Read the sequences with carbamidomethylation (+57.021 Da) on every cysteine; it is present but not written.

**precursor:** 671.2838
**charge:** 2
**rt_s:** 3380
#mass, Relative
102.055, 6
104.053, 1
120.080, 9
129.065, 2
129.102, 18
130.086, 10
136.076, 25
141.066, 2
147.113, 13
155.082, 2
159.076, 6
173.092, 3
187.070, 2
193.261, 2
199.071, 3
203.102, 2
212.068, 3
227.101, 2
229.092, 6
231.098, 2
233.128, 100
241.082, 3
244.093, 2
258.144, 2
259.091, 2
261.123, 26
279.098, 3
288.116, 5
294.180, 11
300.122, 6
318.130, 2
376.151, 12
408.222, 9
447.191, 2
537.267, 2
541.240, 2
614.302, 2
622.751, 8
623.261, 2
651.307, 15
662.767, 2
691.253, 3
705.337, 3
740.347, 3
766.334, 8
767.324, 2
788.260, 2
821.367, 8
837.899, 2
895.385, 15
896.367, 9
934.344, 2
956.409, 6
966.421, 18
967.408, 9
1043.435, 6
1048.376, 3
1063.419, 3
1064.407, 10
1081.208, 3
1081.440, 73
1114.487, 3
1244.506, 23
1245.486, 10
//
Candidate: PYN(+0.98)AEDNENFK, probability 0.99
PTMs: deamidation on N3
Formula: C58H80N14O23
Error: +0.7 ppm
From protein: CXXC motif containing zinc binding protein (CZIB, Q9NWV4)
Residues: 85-95
Organism: Homo sapiens
Observed mass: 1340.553 Da
Assignments: a2 233.128; y9 1081.440; b2 261.123; immonium Y 136.076; y10 1244.506; y8 966.421; y1-H2O 129.102; y5 651.307; y7 895.385; y1 147.113; b3 376.151; y2 294.180; y9-NH3 1064.407; y1-NH3 130.086; immonium F 120.080; y3 408.222; y6 766.334; y10++ 622.751; internal N(+0.98)A-CO 159.076; immonium E 102.055; internal YN(+0.98) 279.098; y9-H2O 1063.419; b6 691.253; b9 1048.376; b8 934.344; internal NE 244.093; b4 447.191; b7-NH3 788.260; y4 537.267; precursor-NH3++ 662.767; internal N(+0.98)A 187.070

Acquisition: Species of origin: Homo sapiens. The sample: material: colorectal tissue, microdissected cells (FFPE); clinical group: adenoma. The protease here was trypsin. Frag. method: HCD.